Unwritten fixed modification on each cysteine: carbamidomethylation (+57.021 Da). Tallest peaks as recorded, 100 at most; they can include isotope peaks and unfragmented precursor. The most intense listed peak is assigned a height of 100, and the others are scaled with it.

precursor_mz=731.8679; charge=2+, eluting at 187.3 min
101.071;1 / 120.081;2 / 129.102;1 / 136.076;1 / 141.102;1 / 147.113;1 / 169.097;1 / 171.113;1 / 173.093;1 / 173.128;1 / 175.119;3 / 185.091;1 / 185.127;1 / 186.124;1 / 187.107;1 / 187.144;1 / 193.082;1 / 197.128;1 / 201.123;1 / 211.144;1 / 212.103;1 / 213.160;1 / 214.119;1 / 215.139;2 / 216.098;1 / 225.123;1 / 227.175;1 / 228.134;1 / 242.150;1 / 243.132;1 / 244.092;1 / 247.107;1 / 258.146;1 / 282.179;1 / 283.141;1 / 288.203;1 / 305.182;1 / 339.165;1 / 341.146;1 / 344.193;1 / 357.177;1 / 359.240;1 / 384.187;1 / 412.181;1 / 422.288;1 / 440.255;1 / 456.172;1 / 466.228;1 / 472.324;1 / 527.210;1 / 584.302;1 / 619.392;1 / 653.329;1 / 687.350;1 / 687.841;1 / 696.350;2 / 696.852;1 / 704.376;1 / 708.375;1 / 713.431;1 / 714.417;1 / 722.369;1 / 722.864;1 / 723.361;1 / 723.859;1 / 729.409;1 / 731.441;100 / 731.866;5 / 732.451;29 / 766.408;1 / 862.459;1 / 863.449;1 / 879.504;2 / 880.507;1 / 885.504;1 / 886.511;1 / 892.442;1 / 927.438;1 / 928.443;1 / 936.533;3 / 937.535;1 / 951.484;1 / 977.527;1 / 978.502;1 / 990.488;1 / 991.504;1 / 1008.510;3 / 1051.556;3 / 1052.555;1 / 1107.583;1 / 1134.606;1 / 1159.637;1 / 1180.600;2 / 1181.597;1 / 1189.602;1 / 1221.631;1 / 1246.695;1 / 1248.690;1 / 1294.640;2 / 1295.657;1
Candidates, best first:
- APNEN(deam)GPYFLALR [confident]
Precursor mass error: -2.7 ppm
Explained intensity: 21%
From protein: Lysosomal phospholipase A and acyltransferase (PLA2G15, Q8NCC3)
Location: 166-178
Taxon: Homo sapiens
Residues the ladder does not order: P7-Y8
Peak annotations: 120.081 immonium F, 136.076 immonium Y, 141.102 a_2+, 169.097 b_2+, 175.119 y_1+, 185.127 int LA, 212.103 int PN, 216.098 int NE-CO, 244.092 int NE, 283.141 b_3+, 288.203 y_2+, 341.146 int PNE, 359.240 y_3+, 384.187 a_4+, 412.181 b_4+, 440.255 y_7++, 456.172 int PNEN(deam), 472.324 y_4+, 527.210 b_5+, 619.392 y_5+, 687.350 y_12-H2O++, 687.841 y_12-NH3++, 696.350 y_12++, 696.852 y_12++ iso1, 722.864 prec-H2O++, 723.361 prec-NH3++, 723.859 prec-NH3++ iso1, 731.866 prec++, 879.504 y_7+, 880.507 y_7+ iso1, 936.533 y_8+, 937.535 y_8+ iso1, 1051.556 y_9+, 1052.555 y_9+ iso1, 1180.600 y_10+, 1181.597 y_10+ iso1, 1294.640 y_11+

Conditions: Species: Homo sapiens. The protein sample was treated with trypsin for digestion. Fragmentation was carried out by HCD.